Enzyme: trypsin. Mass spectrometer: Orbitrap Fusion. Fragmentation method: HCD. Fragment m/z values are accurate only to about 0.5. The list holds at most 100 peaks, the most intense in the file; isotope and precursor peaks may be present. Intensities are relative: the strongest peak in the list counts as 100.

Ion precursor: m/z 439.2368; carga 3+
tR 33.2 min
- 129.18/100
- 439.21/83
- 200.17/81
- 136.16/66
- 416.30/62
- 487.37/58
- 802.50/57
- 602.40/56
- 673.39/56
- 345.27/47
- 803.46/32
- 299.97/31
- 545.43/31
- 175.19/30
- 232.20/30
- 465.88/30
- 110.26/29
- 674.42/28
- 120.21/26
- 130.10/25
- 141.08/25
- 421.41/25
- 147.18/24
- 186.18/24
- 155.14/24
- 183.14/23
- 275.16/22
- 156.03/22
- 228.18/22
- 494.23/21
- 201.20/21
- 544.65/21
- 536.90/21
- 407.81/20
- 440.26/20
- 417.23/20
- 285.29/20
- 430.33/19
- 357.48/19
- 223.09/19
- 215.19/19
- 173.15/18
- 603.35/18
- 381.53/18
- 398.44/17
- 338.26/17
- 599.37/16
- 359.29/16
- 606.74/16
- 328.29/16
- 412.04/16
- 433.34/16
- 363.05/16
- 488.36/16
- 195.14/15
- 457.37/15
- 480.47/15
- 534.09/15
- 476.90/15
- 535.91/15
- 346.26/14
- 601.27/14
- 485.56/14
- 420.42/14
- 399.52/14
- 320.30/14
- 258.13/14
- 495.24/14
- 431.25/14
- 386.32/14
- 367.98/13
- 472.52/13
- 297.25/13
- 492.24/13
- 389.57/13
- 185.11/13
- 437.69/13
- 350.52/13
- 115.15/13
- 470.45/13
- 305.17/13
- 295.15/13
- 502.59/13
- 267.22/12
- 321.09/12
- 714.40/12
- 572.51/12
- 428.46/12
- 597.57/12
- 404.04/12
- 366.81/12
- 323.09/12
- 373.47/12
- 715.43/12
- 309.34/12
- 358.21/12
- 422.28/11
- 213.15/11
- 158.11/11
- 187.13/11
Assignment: NLTGKEADAALGR
Chance of being right: 0.99
Modified residues: none; Precursor error: -0.5 ppm; Explained intensity: 32%; Bonds covered: 10 of 12; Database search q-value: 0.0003
Annotated peaks: 175.19: y1; 200.17: a2; 215.19: y2-NH3; 228.18: b2; 232.20: y2; 328.29: y3-NH3 or y7-H2O^2; 345.27: y3; 386.32: b4; 416.30: y4; 417.23: y4 isotope; 465.88: y9^2; 487.37: y5; 488.36: y5 isotope; 602.40: y6; 603.35: y6 isotope; 673.39: y7; 674.42: y7 isotope; 714.40: b7; 802.50: y8; 803.46: y8 isotope